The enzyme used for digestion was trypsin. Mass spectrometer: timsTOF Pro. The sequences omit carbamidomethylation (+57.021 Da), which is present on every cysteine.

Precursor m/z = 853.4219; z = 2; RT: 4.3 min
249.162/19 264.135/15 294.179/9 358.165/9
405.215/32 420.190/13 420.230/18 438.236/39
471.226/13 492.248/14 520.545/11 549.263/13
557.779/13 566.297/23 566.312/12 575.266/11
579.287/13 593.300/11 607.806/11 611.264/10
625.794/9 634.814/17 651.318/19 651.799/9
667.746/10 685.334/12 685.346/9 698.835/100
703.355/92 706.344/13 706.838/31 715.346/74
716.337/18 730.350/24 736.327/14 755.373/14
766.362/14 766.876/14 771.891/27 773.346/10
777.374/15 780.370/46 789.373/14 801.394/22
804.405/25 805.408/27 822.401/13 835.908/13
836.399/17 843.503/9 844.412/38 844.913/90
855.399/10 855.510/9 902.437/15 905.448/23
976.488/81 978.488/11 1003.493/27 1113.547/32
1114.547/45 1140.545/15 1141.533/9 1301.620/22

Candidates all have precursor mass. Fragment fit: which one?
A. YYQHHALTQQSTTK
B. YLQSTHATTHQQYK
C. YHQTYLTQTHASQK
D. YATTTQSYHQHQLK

Option B. Looking at matched b and y ions, we get 2 for A, 23 for B, 4 for C and 2 for D.

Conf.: 99%
Matched peaks:
* 249.16 = a2
* 405.22 = b3
* 420.19 = QQY internal
* 438.24 = y3
* 492.25 = b4
* 549.26 = y4-NH3
* 566.30 = y4
* 593.30 = b5
* 607.81 = y10++
* 625.79 = b11-H2O++
* 634.81 = b11++
* 651.32 = y11++
* 698.84 = b12++
* 703.36 = y5
* 706.34 = y12-H2O++
* 706.84 = y12-NH3++
* 715.35 = y12++
* 730.35 = b6
* 771.89 = y13++
* 780.37 = b13++
* 801.39 = b7
* 804.41 = y6
* 844.41 = precursor-H2O++
* 844.91 = precursor-NH3++
* 902.44 = b8
* 905.45 = y7
* 976.49 = y8
* 1003.49 = b9
* 1113.55 = y9
* 1140.55 = b10
* 1301.62 = y11